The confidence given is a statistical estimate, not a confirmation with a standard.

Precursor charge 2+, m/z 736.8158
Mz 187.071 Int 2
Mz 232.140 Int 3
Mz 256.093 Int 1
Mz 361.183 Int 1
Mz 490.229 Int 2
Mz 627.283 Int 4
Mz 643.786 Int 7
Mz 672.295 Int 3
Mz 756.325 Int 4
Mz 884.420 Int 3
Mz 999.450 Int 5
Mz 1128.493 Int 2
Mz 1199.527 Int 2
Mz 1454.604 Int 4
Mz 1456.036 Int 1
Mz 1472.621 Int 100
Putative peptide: GESAEDKEHEEGR, 99%
PTMs: none | Theoretical neutral mass: 1471.6175 Da | Error: -0.3 ppm | Explained intensity: 95% | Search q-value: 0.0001 | Measured neutral mass: 1471.617 Da | Residues the ladder does not order: G1-E2, G12-R13
Fragment assignments:
y2: 232.140
y3: 361.183
y4: 490.229
y5: 627.283
y6: 756.325
y7: 884.420
y8: 999.450
y9: 1128.493
y10: 1199.527
y11^2+: 643.786
b2: 187.071
b3-H2O: 256.093
parent: 1472.621

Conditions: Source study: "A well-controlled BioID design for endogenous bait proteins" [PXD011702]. The sample is from Homo sapiens. Sample conditions: strain: HCT116; material: cells; treatment: doxorubicin and biotin; dose: doxorubicin 1 µM; biotin 50 µM; time: 24 h; medium: McCoy's 5A with dialyzed FBS; extract: streptavidin enrichment of biotinylated proteins. The protein sample was treated with trypsin for digestion. Data were collected on Q Exactive. The peak lists were processed by MaxQuant, which moves fragments of known charge to their 1+ m/z.